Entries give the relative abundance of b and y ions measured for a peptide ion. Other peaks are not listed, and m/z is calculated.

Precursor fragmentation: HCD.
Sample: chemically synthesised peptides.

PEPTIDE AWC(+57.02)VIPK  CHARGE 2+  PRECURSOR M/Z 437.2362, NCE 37
147.113,152 <y1>
244.166,999 <y2>
258.124,149 <b2>
357.250,98 <y3>
418.154,66 <b3>
456.318,21 <y4>
517.223,3 <b4>
616.349,103 <y5>
802.428,6 <y6>

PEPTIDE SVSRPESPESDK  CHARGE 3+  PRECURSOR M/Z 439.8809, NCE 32
147.113,130 <y1>
187.108,93 <b2>
262.140,38 <y2>
288.137,52 <y5(2+)>
349.172,90 <y3>
444.701,25 <y8(2+)>
478.214,23 <y4>
522.751,29 <y9(2+)>
566.267,999 <y10(2+)>
575.267,53 <y5>
615.802,84 <y11(2+)>
662.299,27 <y6>
743.368,21 <b7>
888.395,51 <y8>

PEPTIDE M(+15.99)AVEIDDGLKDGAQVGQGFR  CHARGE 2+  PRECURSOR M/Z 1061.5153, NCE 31
175.119,439 <y1>
219.080,432 <b2>
318.148,478 <b3>
447.191,319 <b4>
564.289,452 <y5>
781.882,430 <y15(2+)>
838.424,383 <y16(2+)>
919.474,979 <y9>
1034.501,994 <y10>
1162.596,622 <y11>
1332.702,999 <y13>
1447.729,382 <y14>
1562.756,698 <y15>
1675.840,383 <y16>

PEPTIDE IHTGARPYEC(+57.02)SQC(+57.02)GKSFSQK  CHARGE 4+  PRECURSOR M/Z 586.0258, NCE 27
147.113,45 <y1>
251.150,348 <b2>
275.171,7 <y2>
298.656,6 <y5(2+)>
318.682,14 <b6(2+)>
352.198,44 <b3>
362.203,14 <y3>
391.214,8 <y7(2+)>
471.229,18 <y8(2+)>
509.272,10 <y4>
535.258,8 <y9(2+)>
578.774,19 <y10(2+)>
593.277,11 <b10(2+)>
596.304,47 <y5>
636.793,15 <b11(2+)>
644.961,7 <y16(3+)>
658.790,15 <y11(2+)>
663.968,148 <y17(3+)>
689.644,11 <b18(3+)>
697.651,999 <y18(3+)>
700.822,23 <b12(2+)>
723.311,12 <y12(2+)>
732.330,30 <b19(3+)>
743.337,62 <y19(3+)>
780.838,7 <b13(2+)>
781.420,22 <y7>
853.369,13 <y14(2+)>
941.451,24 <y8>
1069.510,7 <y9>

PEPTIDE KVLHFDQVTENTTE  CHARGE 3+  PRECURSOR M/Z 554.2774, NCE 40
148.060,999 <y1>
228.171,21 <b2>
249.108,192 <y2>
341.255,24 <b3>
370.708,71 <b6(2+)>
434.737,112 <b7(2+)>
478.314,97 <b4>
484.272,22 <b8(2+)>
534.795,33 <b9(2+)>
599.317,43 <b10(2+)>
625.382,44 <b5>
740.409,99 <b6>
868.468,88 <b7>
967.536,54 <b8>
1068.584,26 <b9>
1197.626,28 <b10>

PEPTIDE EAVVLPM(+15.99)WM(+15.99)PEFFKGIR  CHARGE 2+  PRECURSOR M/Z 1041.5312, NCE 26
175.119,61 <y1>
201.087,46 <b2>
300.155,221 <b3>
345.224,59 <y3>
399.224,367 <b4>
473.319,16 <y4>
512.308,262 <b5>
767.456,21 <y6>
785.881,999 <y12(2+)>
842.423,340 <y13(2+)>
891.957,160 <y14(2+)>
941.491,70 <y15(2+)>
993.552,214 <y8>
1089.511,52 <b9>
1140.587,62 <y9>
1326.666,28 <y10>
1570.755,378 <y12>

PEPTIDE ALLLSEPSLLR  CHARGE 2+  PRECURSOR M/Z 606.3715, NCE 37
175.119,187 <y1>
185.128,959 <b2>
288.203,37 <y2>
293.190,40 <y5(2+)>
298.213,415 <b3>
401.287,21 <y3>
488.319,33 <y4>
498.329,5 <b5>
585.372,985 <y5>
714.414,159 <y6>
801.446,999 <y7>
914.531,529 <y8>
1027.615,206 <y9>
1140.699,2 <y10>

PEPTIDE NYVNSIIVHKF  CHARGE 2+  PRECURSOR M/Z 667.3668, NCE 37
166.086,671 <y1>
278.114,998 <b2>
294.181,599 <y2>
377.182,671 <b3>
431.240,999 <y3>
530.309,289 <y4>
643.393,241 <y5>
756.477,89 <y6>
843.509,184 <y7>
957.552,536 <y8>
1056.620,201 <y9>

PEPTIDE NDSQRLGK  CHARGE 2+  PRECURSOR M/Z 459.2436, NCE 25
147.113,237 <y1>
204.134,234 <y2>
230.077,573 <b2>
317.109,72 <b3>
317.218,84 <y3>
344.709,858 <y6(2+)>
386.191,32 <b7(2+)>
402.222,465 <y7(2+)>
473.319,144 <y4>
601.269,105 <b5>
601.378,269 <y5>
688.410,999 <y6>
714.353,149 <b6>
771.374,207 <b7>
803.437,208 <y7>

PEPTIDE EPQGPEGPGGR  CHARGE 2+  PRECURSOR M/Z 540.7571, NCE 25
175.119,276 <y1>
227.103,531 <b2>
355.161,159 <b3>
386.215,338 <y4>
412.183,287 <b4>
427.709,337 <y9(2+)>
443.236,720 <y5>
509.235,194 <b5>
572.279,278 <y6>
669.331,999 <y7>
726.353,691 <y8>

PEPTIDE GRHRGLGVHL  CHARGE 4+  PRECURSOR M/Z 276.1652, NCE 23
132.102,226 <y1>
169.768,69 <b4(3+)>
176.098,42 <b3(2+)>
188.775,108 <b5(3+)>
214.130,67 <b2>
226.470,40 <b6(3+)>
245.477,26 <b7(3+)>
254.149,111 <b4(2+)>
269.161,466 <y2>
282.659,289 <b5(2+)>
296.844,68 <y8(3+)>
324.186,60 <b9(3+)>
339.201,78 <b6(2+)>
367.712,972 <b7(2+)>
376.232,53 <y7(2+)>
417.246,999 <b8(2+)>
425.251,211 <y4>
734.417,56 <b7>

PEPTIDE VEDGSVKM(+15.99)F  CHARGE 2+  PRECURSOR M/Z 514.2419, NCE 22
166.086,80 <y1>
229.118,660 <b2>
313.122,64 <y2>
344.145,117 <b3>
400.186,13 <y7(2+)>
401.167,22 <b4>
431.702,67 <b8(2+)>
441.217,125 <y3>
464.708,50 <y8(2+)>
488.199,28 <b5>
540.285,64 <y4>
587.267,45 <b6>
627.317,50 <y5>
684.339,159 <y6>
715.362,68 <b7>
799.365,999 <y7>
862.398,90 <b8>
928.408,169 <y8>

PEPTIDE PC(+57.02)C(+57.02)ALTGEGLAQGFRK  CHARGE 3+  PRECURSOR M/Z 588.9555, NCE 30
147.113,105 <y1>
254.156,35 <y4(2+)>
258.091,366 <b2>
303.214,51 <y2>
318.185,109 <y5(2+)>
353.703,329 <y6(2+)>
410.245,114 <y7(2+)>
418.121,147 <b3>
438.756,313 <y8(2+)>
450.282,73 <y3>
489.158,298 <b4>
503.277,71 <y9(2+)>
507.304,573 <y4>
531.788,173 <y10(2+)>
582.312,273 <y11(2+)>
602.242,408 <b5>
635.362,752 <y5>
638.854,184 <y12(2+)>
674.373,262 <y13(2+)>
703.290,172 <b6>
706.399,999 <y6>
754.388,622 <y14(2+)>
760.312,112 <b7>
819.484,119 <y7>
834.403,492 <y15(2+)>
876.505,336 <y8>
889.354,108 <b8>
946.376,452 <b9>
1005.548,58 <y9>
1059.460,55 <b10>
1062.569,166 <y10>
1130.497,31 <b11>
1163.617,112 <y11>
1276.701,49 <y12>
1347.738,22 <y13>